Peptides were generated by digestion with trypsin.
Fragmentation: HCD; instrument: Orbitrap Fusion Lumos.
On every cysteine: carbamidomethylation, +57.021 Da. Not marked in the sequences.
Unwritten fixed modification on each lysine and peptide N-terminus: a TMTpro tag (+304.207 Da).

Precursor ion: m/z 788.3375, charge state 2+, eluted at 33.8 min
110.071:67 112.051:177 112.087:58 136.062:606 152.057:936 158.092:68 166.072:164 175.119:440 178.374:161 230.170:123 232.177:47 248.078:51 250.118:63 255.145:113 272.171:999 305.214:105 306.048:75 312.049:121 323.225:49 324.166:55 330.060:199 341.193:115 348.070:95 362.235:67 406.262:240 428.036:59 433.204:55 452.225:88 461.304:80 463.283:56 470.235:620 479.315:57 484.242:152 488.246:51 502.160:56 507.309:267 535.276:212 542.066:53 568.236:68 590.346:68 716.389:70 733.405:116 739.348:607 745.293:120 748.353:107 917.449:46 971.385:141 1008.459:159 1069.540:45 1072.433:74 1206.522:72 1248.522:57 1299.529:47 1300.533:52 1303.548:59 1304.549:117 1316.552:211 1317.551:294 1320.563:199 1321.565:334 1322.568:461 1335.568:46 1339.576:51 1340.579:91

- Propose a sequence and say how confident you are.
  1. TTPECDES[Phospho]PR: 0.99

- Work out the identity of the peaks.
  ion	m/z
y2	272.171
y4-H3PO4	470.235
prec-H3PO4^2	739.348
y1	175.119
b2	507.309
b1	406.262
b6	1008.459
y8-H3PO4	971.385
y6-H3PO4	745.293
b4	733.405
y3-H3PO4	341.193
y2-NH3	255.145
whole tag	305.214
y9-H3PO4	1072.433
b8-H3PO4	1206.522
y1-NH3	158.092
immonium R-NH3	112.087
a2	479.315
internal PECD	502.160

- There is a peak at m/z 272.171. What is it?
  m/z 272.171 corresponds to y2, i.e. the last 2 residues (PR), charge 1+.